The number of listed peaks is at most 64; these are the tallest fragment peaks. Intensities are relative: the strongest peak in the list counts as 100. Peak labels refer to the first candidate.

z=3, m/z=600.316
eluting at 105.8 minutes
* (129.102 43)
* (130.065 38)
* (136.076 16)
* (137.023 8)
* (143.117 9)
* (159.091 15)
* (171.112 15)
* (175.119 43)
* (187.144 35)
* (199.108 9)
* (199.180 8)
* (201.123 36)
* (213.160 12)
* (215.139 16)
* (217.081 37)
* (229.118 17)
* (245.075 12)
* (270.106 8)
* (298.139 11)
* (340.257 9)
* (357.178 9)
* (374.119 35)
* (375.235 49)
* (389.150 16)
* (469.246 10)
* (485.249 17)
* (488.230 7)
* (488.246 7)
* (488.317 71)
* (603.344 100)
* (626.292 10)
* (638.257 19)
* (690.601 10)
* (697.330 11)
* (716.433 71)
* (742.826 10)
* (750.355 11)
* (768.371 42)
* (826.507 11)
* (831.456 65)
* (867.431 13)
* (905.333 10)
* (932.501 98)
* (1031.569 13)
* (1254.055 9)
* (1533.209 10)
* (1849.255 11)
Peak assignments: 175.12 = y1 +R, 375.24 = y3 +SL, 488.32 = y4 +L, 603.34 = y5 +D, 716.43 = y6 +L, 831.46 = y7 +D, 932.50 = y8 +T, 1031.57 = y9 +V, 697.33 = b6, 768.37 = b7 +A, 867.43 = b8 +V, 750.36 = b7-H2O, 143.12 = int(AV-CO), 171.11 = int(AV), 201.12 = int(VT), 217.08 = int(TD), 229.12 = int(DL), 270.11 = int(GPD), 159.09 = imm(W)
Leading candidate: LQGPDWAVTDLDLSLR - 0.98
Chemical formula: C80H127N21O26; Matched intensity: 63%; Backbone bonds with an ion: 9 of 15; Protein's organism: Escherichia coli; Measured neutral mass: 1797.926 Da; Residues the ladder does not order: L1-W6, S14-L15

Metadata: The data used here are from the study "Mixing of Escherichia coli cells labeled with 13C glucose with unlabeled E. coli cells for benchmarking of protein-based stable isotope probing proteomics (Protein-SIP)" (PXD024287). The sample analysed here came from Escherichia coli. Experimental condition: strain: K-12; material: cell pellet; medium: M9 minimal medium with glucose. Protease for the digest: trypsin. These are HCD spectra acquired on Q Exactive Plus.